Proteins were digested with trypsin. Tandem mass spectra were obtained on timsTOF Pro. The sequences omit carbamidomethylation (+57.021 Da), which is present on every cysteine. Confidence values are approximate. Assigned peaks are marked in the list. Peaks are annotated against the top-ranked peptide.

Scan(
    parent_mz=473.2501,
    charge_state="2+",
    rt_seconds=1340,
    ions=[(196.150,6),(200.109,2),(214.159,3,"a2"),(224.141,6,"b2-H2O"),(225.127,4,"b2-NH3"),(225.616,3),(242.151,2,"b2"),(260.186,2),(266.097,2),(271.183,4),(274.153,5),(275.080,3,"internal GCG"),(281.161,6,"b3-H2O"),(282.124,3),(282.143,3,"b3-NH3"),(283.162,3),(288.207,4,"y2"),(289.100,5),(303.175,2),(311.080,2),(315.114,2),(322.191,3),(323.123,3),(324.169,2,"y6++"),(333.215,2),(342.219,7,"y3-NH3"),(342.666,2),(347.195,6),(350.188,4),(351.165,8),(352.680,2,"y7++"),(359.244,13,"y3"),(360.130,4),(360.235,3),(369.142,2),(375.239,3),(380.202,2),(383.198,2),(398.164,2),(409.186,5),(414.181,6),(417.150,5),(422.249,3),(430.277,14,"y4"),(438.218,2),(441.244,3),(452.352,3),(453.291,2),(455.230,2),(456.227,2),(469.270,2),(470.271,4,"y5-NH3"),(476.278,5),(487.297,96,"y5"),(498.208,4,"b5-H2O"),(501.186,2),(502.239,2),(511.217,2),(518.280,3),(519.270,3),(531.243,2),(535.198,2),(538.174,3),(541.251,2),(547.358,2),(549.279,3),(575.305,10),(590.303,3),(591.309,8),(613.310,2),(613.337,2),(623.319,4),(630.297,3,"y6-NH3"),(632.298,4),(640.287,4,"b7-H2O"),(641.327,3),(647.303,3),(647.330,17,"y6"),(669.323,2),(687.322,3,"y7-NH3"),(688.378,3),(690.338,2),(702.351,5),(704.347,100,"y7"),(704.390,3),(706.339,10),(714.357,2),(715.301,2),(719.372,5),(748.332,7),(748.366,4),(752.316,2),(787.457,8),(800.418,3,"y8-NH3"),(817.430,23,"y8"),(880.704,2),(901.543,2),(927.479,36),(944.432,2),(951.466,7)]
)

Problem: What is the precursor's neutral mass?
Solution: By the relation M = (m/z − 1.00728) × 2, M is 944.486 Da.

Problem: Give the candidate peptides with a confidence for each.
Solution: QLGCGAALR, probability 0.99